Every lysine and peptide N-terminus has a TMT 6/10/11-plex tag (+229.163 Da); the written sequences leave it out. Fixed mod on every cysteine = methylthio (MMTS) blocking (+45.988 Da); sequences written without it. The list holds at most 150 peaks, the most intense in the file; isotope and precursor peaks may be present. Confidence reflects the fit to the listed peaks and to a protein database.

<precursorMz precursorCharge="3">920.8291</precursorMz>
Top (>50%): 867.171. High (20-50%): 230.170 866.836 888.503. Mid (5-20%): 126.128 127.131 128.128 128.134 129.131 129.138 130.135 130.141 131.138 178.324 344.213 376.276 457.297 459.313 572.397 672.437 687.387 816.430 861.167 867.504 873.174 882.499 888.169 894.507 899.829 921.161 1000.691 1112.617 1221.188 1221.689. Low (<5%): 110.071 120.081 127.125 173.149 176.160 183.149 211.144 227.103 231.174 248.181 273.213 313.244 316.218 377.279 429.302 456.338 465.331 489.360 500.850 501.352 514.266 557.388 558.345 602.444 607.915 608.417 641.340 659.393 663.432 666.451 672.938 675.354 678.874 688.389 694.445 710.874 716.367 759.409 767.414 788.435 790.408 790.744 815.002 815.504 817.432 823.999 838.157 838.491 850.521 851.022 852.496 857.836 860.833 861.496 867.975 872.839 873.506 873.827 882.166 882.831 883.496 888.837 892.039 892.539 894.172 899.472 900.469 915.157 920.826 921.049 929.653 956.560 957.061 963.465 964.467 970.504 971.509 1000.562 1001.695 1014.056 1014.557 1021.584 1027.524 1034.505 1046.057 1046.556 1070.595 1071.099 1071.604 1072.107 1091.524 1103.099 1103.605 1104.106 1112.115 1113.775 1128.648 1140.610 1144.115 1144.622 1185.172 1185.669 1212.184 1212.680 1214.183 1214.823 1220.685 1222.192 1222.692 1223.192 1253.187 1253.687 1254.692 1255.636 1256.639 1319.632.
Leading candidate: NLTEEM(+15.99)AGLDETIAKLT(+79.97)K
Probability: 99%
PTMs: oxidation on M6 and phosphorylation on T17
Molecular formula: C108[13C]12H206N24[15N]3O41PS
Monoisotopic mass: 2759.4636 Da
Mass error: +0.7 ppm
Matched intensity: 41%
Cleavages seen: 11 of 17
Precursor neutral mass: 2759.465 Da
Order not shown by the fragments: L9-D10, E11-K15, L16-T17
Annotated peaks:
  126.128 reporter
  127.125 reporter
  127.131 reporter
  128.128 reporter
  128.134 reporter
  129.131 reporter
  129.138 reporter
  130.135 reporter
  130.141 reporter
  131.138 reporter
  230.170 tag ion
  231.174 tag ion iso1
  316.218 a(1)
  344.213 b(1)
  376.276 y(1)
  377.279 y(1) iso1
  429.302 a(2)
  457.297 b(2)
  459.313 y(2)-H3PO4
  465.331 y(4)-H3PO4++
  500.850 y(5)-H3PO4++
  501.352 y(5)-H3PO4++ iso1
  557.388 y(6)-H3PO4++
  558.345 b(3)
  572.397 y(3)-H3PO4
  607.915 y(7)-H3PO4++
  608.417 y(7)-H3PO4++ iso1
  659.393 a(4)
  672.437 y(8)-H3PO4++
  672.938 y(8)-H3PO4++ iso1
  687.387 b(4)
  688.389 b(4) iso1
  788.435 a(5)
  815.002 y(11)-H3PO4++
  815.504 y(11)-H3PO4++ iso1
  816.430 b(5)
  817.432 b(5) iso1
  850.521 y(12)-H3PO4++
  851.022 y(12)-H3PO4++ iso1
  888.169 parent-H3PO4+++
  899.472 b(6)-CH4SO
  900.469 b(6)-CH4SO iso1
  915.157 parent-NH3+++
  920.826 parent+++
  929.653 y(4)-H3PO4
  963.465 b(6)
  964.467 b(6) iso1
  970.504 b(7)-CH4SO
  971.509 b(7)-CH4SO iso1
  1000.691 y(5)-H3PO4
  1001.695 y(5)-H3PO4 iso1
  1027.524 b(8)-CH4SO
  1034.505 b(7)
  1046.057 b(15)++
  1046.556 b(15)++ iso1
  1091.524 b(8)
  1113.775 y(6)-H3PO4
  1140.610 b(9)-CH4SO
  1144.115 b(17)-H3PO4++
  1144.622 b(17)-H3PO4++ iso1
  1214.823 y(7)-H3PO4
  1255.636 b(10)-CH4SO
  1256.639 b(10)-CH4SO iso1
  1319.632 b(10)

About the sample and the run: The sample material stems from Mus musculus. Conditions of this sample: strain: C57BL/6J; material: quadriceps muscle; extract: TiO2 phosphopeptide enrichment (acetyl-lysine flow-through); sex: male; mixed groups: young, aged, aged + Corylin, pooled reference. Digestion enzyme: trypsin. Spectra from Orbitrap Fusion Lumos.